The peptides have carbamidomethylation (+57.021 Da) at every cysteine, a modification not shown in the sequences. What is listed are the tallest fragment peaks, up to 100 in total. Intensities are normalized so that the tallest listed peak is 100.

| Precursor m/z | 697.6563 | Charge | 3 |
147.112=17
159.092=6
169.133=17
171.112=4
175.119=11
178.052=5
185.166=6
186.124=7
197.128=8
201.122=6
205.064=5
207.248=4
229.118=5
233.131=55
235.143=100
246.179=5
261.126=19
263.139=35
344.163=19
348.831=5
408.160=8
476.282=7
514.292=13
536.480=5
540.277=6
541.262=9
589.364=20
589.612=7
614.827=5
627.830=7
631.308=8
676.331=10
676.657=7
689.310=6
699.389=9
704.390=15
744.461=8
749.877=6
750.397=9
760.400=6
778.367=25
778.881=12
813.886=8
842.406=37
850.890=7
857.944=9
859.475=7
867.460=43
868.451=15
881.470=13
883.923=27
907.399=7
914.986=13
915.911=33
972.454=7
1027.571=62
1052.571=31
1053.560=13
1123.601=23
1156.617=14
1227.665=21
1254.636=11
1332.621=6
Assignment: M[Oxidation]LM[Oxidation]GAGDEMAGKYDLTSLR
Conf.: very high
Also possible: -
Modifications: oxidation on M1 and oxidation on M3 | Theoretical neutral mass: 2089.9482 Da | Neutral mass: 2089.947 Da | Order taken from the database: D7-E8, G11-K12, T16-L18
Assigned peaks:
y1 175.119
b2-CH4SO 197.128
a2 233.131
b2 261.126
b3-CH4SO 344.163
b3 408.160
y4 476.282
y5 589.364
y11(2+) 627.830
y6 704.390
y13(2+) 749.877
y14(2+) 778.367
y15(2+) 813.886
y16(2+) 842.406
y7 867.460
y17-CH4SO(2+) 883.923
y17-NH3(2+) 907.399
y17(2+) 915.911
y18(2+) 972.454
y9 1052.571
y10 1123.601
y11 1254.636

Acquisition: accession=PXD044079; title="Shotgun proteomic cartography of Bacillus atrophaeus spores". The biological source of the sample is Bacillus atrophaeus ATCC 9372. Recorded for this sample: strain: ATCC 9372; material: spores; extract: SDS-PAGE single band, trypsin digest. Proteolysis was carried out with trypsin. Which instrument? Q Exactive HF.